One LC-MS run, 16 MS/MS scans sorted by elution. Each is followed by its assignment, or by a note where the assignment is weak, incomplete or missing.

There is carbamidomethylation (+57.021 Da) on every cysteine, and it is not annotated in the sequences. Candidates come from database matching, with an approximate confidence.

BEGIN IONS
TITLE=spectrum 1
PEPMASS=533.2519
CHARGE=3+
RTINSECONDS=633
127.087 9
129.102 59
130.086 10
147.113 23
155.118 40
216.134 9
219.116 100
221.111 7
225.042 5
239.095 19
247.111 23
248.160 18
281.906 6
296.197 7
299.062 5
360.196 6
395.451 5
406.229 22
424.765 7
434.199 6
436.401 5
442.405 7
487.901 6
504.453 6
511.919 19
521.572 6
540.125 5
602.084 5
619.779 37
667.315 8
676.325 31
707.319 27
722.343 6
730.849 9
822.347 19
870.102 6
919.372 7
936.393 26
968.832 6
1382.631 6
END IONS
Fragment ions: 147.11 -> y1 +K; 248.16 -> y2 +T; 406.23 -> y4 +SA; 707.32 -> y7 +GED; 822.35 -> y8 +D; 936.39 -> y9 +N; 619.78 -> y12²⁺ +SSK; 676.33 -> y13²⁺ +L; 247.11 -> b2 +M[Oxidation]V; 360.20 -> b3 +L; 129.10 -> y1-H2O; 130.09 -> y1-NH3; 919.37 -> y9-NH3; 667.32 -> y13-H2O²⁺; 296.20 -> b3-CH4SO; 219.12 -> a2; 511.92 -> parent-CH4SO³⁺; 216.13 -> int SK
Match: M[Oxidation]VLSSKNDGEDSATK (prob. 0.99)
Modified residues: oxidation on M1
Molecular formula: C63H108N18O28S

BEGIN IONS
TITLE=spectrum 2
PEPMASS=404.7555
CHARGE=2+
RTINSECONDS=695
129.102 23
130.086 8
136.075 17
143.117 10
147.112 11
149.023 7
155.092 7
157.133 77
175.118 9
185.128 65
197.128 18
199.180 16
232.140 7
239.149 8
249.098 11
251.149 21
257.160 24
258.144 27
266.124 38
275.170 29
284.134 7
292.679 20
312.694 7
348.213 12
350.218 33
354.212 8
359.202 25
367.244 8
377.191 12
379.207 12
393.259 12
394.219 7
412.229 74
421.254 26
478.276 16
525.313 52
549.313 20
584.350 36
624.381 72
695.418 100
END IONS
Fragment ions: 147.11 -> y1 +K; 275.17 -> y2 +Q; 412.23 -> y3 +H; 525.31 -> y4 +L; 624.38 -> y5 +V; 312.69 -> y5²⁺; 695.42 -> y6 +A; 348.21 -> y6²⁺; 185.13 -> b2 +IA; 129.10 -> y1-H2O; 130.09 -> y1-NH3; 257.16 -> y2-H2O; 258.14 -> y2-NH3; 394.22 -> y3-H2O; 157.13 -> a2; 251.15 -> int LH; 266.12 -> int HQ; 350.22 -> int VLH; 379.21 -> int LHQ; 421.25 -> int AVLH; 478.28 -> int VLHQ
Match: IAVLHQK (prob. 0.99)
Modified residues: none
Molecular formula: C37H65N11O9

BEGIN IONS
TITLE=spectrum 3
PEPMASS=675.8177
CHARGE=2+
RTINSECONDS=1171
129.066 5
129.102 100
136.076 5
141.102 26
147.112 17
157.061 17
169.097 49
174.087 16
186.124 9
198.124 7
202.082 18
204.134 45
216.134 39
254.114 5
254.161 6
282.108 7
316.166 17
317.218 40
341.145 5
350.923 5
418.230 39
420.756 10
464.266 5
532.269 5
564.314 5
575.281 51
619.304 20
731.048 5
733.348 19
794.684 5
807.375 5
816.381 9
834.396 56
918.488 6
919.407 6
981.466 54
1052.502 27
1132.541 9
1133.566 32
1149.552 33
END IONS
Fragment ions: 147.11 -> y1 +K; 418.23 -> y4 +PSS; 532.27 -> y5 +N; 619.30 -> y6 +S; 733.35 -> y7 +N; 834.40 -> y8 +T; 981.47 -> y9 +F; 1052.50 -> y10 +A; 1149.55 -> y11 +P; 575.28 -> y11²⁺; 202.08 -> b2 +NS; 129.10 -> y1-H2O; 216.13 -> y2-H2O; 816.38 -> y8-H2O; 282.11 -> b3-NH3; 174.09 -> a2; 141.10 -> int PA-CO; 169.10 -> int PA; 316.17 -> int PAF
Match: NSPAFTNSNPSSK (prob. 0.99)
Modified residues: none
Molecular formula: C56H87N17O22

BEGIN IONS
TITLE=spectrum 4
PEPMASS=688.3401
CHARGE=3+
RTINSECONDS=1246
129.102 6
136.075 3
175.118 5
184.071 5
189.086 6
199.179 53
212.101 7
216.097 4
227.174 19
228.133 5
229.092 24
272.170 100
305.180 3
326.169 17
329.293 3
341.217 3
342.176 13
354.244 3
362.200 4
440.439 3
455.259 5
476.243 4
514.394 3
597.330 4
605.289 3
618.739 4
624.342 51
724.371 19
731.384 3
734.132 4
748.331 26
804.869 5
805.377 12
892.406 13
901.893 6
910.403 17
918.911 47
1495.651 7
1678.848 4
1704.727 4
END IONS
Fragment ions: 305.18 -> y3 +GTK; 362.20 -> y4 +G; 476.24 -> y5 +N; 805.38 -> y8 +TNN; 892.41 -> y9 +S; 1495.65 -> y15; 748.33 -> y15²⁺; 804.87 -> y16²⁺ +I; 918.91 -> y18²⁺ +NN; 227.17 -> b2 +II; 341.22 -> b3 +N; 455.26 -> b4 +N; 129.10 -> y1-H2O; 910.40 -> y18-NH3²⁺; 199.18 -> a2; 189.09 -> int ST; 216.10 -> int TN; 228.13 -> int IN; 229.09 -> int NN; 342.18 -> int INN
Match: IINNISDSADKSTNNNGGTK (prob. 0.90)
Modified residues: none
Molecular formula: C82H139N27O35

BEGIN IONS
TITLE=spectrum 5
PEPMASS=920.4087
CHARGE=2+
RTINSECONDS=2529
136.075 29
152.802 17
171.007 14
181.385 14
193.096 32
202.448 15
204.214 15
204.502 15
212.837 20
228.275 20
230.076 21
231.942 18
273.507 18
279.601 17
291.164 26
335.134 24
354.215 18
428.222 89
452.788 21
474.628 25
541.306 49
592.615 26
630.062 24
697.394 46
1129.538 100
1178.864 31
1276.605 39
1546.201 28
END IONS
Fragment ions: 291.16 -> y3 +GSK; 428.22 -> y4 +H; 541.31 -> y5 +L; 697.39 -> y7 +GV; 1129.54 -> y11; 1276.61 -> y12 +F; 335.13 -> b3 +GYN; 193.10 -> a2; 230.08 -> int ND; 136.08 -> immonium Y
Match: GYNDNFSESEGVLHGSK (prob. 0.90)
Modified residues: none
Molecular formula: C78H114N22O30

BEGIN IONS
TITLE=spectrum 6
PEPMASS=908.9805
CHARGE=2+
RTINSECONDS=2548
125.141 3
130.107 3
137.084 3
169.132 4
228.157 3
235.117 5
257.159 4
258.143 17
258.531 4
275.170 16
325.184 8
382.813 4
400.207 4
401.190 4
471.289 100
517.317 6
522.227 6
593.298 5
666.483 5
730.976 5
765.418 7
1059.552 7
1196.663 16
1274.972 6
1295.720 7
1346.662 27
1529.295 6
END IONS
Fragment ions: 275.17 -> y2 +QK; 471.29 -> y4 +PV; 1196.66 -> y11; 1295.72 -> y12 +V; 765.42 -> y14²⁺ +PH; 522.23 -> b5; 1346.66 -> b13; 257.16 -> y2-H2O; 258.14 -> y2-NH3; 235.12 -> int PH; 325.18 -> int PNL
Match: SAEPHVNSSPNLIPVQK (prob. 0.90)
Modified residues: none
Molecular formula: C79H129N23O26

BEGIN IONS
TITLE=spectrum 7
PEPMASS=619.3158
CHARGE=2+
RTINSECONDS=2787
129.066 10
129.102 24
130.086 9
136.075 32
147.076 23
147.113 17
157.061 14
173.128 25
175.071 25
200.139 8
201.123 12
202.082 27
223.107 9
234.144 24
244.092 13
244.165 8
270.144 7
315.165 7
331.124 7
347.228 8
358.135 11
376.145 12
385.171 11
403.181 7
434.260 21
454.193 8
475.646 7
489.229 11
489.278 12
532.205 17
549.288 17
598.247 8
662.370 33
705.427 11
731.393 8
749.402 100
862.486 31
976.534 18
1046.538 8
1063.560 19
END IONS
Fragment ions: 147.11 -> y1 +K; 234.14 -> y2 +S; 347.23 -> y3 +L; 434.26 -> y4 +S; 549.29 -> y5 +D; 662.37 -> y6 +L; 749.40 -> y7 +S; 862.49 -> y8 +L; 976.53 -> y9 +N; 1063.56 -> y10 +S; 175.07 -> b2 +SS; 376.15 -> b4 +SN; 489.23 -> b5 +L; 129.10 -> y1-H2O; 130.09 -> y1-NH3; 731.39 -> y7-H2O; 1046.54 -> y10-NH3; 157.06 -> b2-H2O; 244.09 -> b3-H2O; 358.14 -> b4-H2O; 147.08 -> a2; 173.13 -> int LS-CO; 201.12 -> int LS; 202.08 -> int SN; 315.17 -> int SNL; 403.18 -> int SLDS
Match: SSSNLSLDSLSK (prob. 0.99)
Modified residues: none
Molecular formula: C50H88N14O22

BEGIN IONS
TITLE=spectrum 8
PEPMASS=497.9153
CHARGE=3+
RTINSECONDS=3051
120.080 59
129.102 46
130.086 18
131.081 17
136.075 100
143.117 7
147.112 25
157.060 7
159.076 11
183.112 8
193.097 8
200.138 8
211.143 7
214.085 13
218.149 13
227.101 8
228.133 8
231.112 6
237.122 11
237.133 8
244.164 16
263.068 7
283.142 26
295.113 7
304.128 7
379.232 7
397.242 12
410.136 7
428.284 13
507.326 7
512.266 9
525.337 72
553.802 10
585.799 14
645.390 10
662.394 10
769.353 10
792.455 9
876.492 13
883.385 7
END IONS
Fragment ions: 147.11 -> y1 +K; 218.15 -> y2 +A; 428.28 -> y4 +PL; 525.34 -> y5 +P; 662.39 -> y6 +H; 876.49 -> y8 +DV; 512.27 -> y9²⁺ +M[Oxidation]; 585.80 -> y10²⁺ +F; 159.08 -> b2 +GT; 129.10 -> y1-H2O; 130.09 -> y1-NH3; 200.14 -> y2-H2O; 553.80 -> y10-CH4SO²⁺; 304.13 -> b3-H2O; 131.08 -> a2; 211.14 -> int PL; 237.13 -> int VH; 263.07 -> int M[Oxidation]D; 379.23 -> int PPLA; 410.14 -> int FM[Oxidation]D; 120.08 -> immonium F; 136.08 -> immonium Y
Match: GTYFM[Oxidation]DVHPPLAK (prob. 0.99)
Modified residues: oxidation on M5
Molecular formula: C69H102N16O19S

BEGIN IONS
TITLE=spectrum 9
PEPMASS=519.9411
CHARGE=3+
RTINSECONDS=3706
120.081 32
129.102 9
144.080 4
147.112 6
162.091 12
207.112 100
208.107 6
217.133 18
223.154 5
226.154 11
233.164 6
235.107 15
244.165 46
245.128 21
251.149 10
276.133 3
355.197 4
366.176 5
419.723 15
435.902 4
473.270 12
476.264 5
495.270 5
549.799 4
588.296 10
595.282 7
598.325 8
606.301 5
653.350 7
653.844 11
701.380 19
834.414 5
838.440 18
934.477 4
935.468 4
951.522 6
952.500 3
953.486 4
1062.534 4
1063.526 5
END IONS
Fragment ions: 147.11 -> y1 +K; 244.17 -> y2 +P; 473.27 -> y4 +TQ; 588.30 -> y5 +D; 701.38 -> y6 +L; 838.44 -> y7 +H; 419.72 -> y7²⁺; 951.52 -> y8 +I; 476.26 -> y8²⁺; 549.80 -> y9²⁺ +F; 598.33 -> y10²⁺ +P; 235.11 -> b2 +SF; 129.10 -> y1-H2O; 226.15 -> y2-H2O; 355.20 -> y3-NH3; 653.35 -> y11-H2O²⁺; 653.84 -> y11-NH3²⁺; 952.50 -> b8-H2O; 953.49 -> b8-NH3; 207.11 -> a2; 217.13 -> int PF-CO; 223.15 -> int IH-CO; 245.13 -> int PF; 251.15 -> int IH; 276.13 -> int FQ; 366.18 -> int HLD; 495.27 -> int PFIH; 120.08 -> immonium F
Match: SFQPFIHLDTQPK (prob. 0.99)
Modified residues: none
Molecular formula: C73H108N18O20

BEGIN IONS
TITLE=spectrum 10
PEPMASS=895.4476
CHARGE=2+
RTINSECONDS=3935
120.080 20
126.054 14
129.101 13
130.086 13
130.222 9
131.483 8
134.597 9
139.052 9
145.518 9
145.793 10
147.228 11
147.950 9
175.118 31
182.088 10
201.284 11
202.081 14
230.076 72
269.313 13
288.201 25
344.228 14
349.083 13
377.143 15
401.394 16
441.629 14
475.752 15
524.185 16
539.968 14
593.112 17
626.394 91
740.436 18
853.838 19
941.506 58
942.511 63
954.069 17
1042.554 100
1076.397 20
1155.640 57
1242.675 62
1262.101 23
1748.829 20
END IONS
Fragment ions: 175.12 -> y1 +R; 288.20 -> y2 +L; 626.39 -> y5 +PQL; 740.44 -> y6 +N; 941.51 -> y8 +SN; 1042.55 -> y9 +T; 1155.64 -> y10 +L; 1242.68 -> y11 +S; 230.08 -> b2 +DN; 377.14 -> b3 +F; 202.08 -> a2; 120.08 -> immonium F; 942.51 -> y8 13C
Match: DNFGNSLTSNNPQLLR (prob. 0.99)
Modified residues: none
Molecular formula: C75H120N24O27

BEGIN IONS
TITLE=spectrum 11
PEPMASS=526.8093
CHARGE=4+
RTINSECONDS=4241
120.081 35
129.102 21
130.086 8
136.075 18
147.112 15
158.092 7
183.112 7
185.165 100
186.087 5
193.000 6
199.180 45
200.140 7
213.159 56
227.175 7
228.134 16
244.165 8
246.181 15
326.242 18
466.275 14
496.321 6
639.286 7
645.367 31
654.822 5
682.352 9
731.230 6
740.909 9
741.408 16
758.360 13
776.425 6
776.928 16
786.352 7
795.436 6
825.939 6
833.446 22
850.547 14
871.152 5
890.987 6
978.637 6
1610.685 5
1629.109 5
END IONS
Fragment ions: 147.11 -> y1 +K; 246.18 -> y2 +V; 496.32 -> y4 +HI; 850.55 -> y7 +LLQ; 978.64 -> y8 +K; 776.43 -> y14²⁺; 833.45 -> y15²⁺ +N; 213.16 -> b2 +IV; 326.24 -> b3 +L; 129.10 -> y1-H2O; 130.09 -> y1-NH3; 185.17 -> a2; 158.09 -> int NA-CO; 186.09 -> int NA; 199.18 -> int LL-CO; 200.14 -> int LN-CO; 227.18 -> int LL; 228.13 -> int LN
Match: IVLLNASNEGDKLLQHIVK (prob. 0.99)
Modified residues: none
Molecular formula: C94H162N26O28

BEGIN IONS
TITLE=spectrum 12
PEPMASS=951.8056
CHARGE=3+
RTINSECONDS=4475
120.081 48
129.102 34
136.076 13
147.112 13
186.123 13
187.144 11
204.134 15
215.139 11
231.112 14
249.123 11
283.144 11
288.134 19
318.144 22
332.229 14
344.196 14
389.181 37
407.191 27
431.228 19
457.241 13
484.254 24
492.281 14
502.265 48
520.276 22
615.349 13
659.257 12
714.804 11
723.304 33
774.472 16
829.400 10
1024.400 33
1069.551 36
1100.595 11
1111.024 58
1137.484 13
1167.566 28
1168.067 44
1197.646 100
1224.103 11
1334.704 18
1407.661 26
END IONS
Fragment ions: no ion series assigned
Match: no confident match

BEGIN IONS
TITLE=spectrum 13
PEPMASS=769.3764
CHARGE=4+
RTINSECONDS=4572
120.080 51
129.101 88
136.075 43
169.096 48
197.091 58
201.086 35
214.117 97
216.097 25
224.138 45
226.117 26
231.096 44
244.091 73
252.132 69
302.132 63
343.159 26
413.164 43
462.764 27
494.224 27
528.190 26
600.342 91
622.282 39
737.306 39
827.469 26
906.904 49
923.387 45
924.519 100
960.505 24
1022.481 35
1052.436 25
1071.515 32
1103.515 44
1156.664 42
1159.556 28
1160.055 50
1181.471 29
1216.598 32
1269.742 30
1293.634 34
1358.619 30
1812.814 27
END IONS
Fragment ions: 494.22 -> y4; 622.28 -> y5 +Q; 737.31 -> y6 +D; 923.39 -> y7 +W; 1052.44 -> y8 +E; 1181.47 -> y9 +E; 1812.81 -> y15; 906.90 -> y15²⁺; 1159.56 -> y19²⁺; 214.12 -> b2 +VN; 343.16 -> b3 +E; 129.10 -> y1-H2O; 1358.62 -> y11-CH4SO; 197.09 -> b2-NH3; 302.13 -> int TEA; 136.08 -> immonium Y; 1160.06 -> y19²⁺ 13C
Match: VNETEAILYTKPGHVLQEEWDQAM[Oxidation]EK (prob. 0.90)
Modified residues: oxidation on M24
Molecular formula: C135H208N34O46S

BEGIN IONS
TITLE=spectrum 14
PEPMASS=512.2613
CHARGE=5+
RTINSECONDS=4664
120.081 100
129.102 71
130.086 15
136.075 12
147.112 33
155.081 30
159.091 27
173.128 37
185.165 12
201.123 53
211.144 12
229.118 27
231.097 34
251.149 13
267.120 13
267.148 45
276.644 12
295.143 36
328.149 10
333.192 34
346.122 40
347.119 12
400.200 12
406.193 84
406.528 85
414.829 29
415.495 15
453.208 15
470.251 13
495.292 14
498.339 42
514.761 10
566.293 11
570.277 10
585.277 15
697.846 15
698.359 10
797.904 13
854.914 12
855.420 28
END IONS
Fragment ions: 147.11 -> y1 +K; 333.19 -> y2 +W; 470.25 -> y3 +H; 585.28 -> y4 +D; 698.36 -> y5 +I; 514.76 -> y8²⁺ +SDK; 854.91 -> y14²⁺; 570.28 -> y14³⁺; 295.14 -> b2 +FF; 129.10 -> y1-H2O; 130.09 -> y1-NH3; 267.15 -> a2; 453.21 -> int DSLH; 120.08 -> immonium F; 159.09 -> immonium W
Match: FFSTPGVIDSLHLDSDKIDHWK (prob. 0.90)
Modified residues: none
Molecular formula: C118H173N29O35

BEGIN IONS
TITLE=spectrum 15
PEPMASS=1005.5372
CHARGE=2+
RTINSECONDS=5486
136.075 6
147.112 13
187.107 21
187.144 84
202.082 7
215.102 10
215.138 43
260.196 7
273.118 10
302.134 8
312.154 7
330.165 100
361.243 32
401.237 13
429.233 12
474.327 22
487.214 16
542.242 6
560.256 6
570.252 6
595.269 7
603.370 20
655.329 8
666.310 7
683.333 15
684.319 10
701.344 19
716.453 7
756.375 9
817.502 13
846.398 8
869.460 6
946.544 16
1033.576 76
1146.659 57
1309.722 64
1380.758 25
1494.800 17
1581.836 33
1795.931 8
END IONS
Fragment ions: 147.11 -> y1 +K; 260.20 -> y2 +I; 361.24 -> y3 +T; 474.33 -> y4 +I; 603.37 -> y5 +E; 716.45 -> y6 +I; 817.50 -> y7 +T; 946.54 -> y8 +E; 1033.58 -> y9 +S; 1146.66 -> y10 +I; 1309.72 -> y11 +Y; 1380.76 -> y12 +A; 1494.80 -> y13 +N; 1581.84 -> y14 +S; 1795.93 -> y16 +DV; 215.14 -> b2 +TI; 330.17 -> b3 +D; 429.23 -> b4 +V; 701.34 -> b7 +SNA; 312.15 -> b3-H2O; 683.33 -> b7-H2O; 684.32 -> b7-NH3; 846.40 -> b8-H2O; 187.14 -> a2; 401.24 -> a4; 187.11 -> int VS; 202.08 -> int SN; 215.10 -> int DV; 273.12 -> int SNA; 302.13 -> int DVS; 136.08 -> immonium Y
Match: TIDVSNAYISETIEITIK (prob. 0.99)
Modified residues: none
Molecular formula: C89H148N20O32

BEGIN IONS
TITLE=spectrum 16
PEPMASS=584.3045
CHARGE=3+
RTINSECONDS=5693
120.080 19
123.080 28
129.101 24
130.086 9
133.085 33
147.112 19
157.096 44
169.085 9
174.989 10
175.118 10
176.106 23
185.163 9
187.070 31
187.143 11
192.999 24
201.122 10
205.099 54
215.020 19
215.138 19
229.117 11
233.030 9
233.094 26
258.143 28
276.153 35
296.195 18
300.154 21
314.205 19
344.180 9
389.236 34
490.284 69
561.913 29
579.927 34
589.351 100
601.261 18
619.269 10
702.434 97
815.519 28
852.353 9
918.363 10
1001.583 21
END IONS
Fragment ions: 147.11 -> y1 +K; 276.15 -> y2 +E; 389.24 -> y3 +L; 490.28 -> y4 +T; 589.35 -> y5 +V; 702.43 -> y6 +L; 815.52 -> y7 +I; 1001.58 -> y9 +GE; 233.09 -> b2 +TM; 619.27 -> b6; 129.10 -> y1-H2O; 130.09 -> y1-NH3; 258.14 -> y2-H2O; 601.26 -> b6-H2O; 918.36 -> b9-H2O; 205.10 -> a2; 187.07 -> int DA; 187.14 -> int TL-CO; 201.12 -> int VT; 215.14 -> int TL; 229.12 -> int LD; 296.20 -> int LVT-H2O; 300.15 -> int LDA; 314.21 -> int LVT; 344.18 -> int TLE
Match: TMLDASMGEILVTLEK (prob. 0.99)
Modified residues: none
Molecular formula: C75H131N17O26S2

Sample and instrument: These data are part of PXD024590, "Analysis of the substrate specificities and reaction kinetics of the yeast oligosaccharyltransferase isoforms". Species of origin: Saccharomyces cerevisiae. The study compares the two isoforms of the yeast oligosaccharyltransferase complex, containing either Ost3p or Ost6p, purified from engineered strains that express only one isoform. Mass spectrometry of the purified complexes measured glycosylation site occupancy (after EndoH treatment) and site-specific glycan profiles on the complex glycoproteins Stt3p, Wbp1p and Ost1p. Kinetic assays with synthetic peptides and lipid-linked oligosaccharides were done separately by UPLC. Sample conditions: strain: BY4742 derivative; material: purified oligosaccharyltransferase complex; genotype: OST3 complex only (ost6 deletion, OST3 overexpression, OST4-1D4 tag); extract: tryptic peptides, EndoH deglycosylated. Peptides were produced with trypsin as the protease. Instrument and fragmentation method: Q Exactive, HCD.